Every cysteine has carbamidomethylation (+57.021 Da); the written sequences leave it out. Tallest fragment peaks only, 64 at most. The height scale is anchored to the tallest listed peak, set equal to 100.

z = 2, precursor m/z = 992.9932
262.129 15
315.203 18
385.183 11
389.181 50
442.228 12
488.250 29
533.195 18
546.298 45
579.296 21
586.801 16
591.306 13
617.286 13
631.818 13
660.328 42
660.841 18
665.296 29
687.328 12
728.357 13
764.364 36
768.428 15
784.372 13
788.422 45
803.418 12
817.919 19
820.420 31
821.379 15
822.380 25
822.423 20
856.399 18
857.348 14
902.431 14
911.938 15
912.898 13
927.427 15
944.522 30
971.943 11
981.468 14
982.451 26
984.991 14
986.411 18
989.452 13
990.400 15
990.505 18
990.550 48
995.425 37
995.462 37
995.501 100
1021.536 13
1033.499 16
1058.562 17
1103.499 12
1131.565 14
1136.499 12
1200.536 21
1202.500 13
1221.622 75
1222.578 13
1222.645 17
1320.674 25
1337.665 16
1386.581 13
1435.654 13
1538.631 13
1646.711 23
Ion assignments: y6 = 546.298, y8 +EI = 788.422, y10 +GV = 944.522, y11 +N = 1058.562, y12 +Y = 1221.622, y13 +V = 1320.674, y13++ = 660.841, b6 = 665.296, b7 +V = 764.364, b8 +Y = 927.427, y16-H2O++ = 856.399
Best match: ALAYDMVYNGVEIGGGSLR
Conf.: 90%
Mods: none; Chemical formula: C87H137N23O28S; Monoisotopic mass: 1983.9724 Da; Error: -0.3 ppm; Share of listed intensity explained: 25%; Bond coverage: 6 of 18; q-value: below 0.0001

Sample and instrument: Taxon: Arabidopsis thaliana. enzyme=trypsin. Measurements were performed with maXis as the instrument.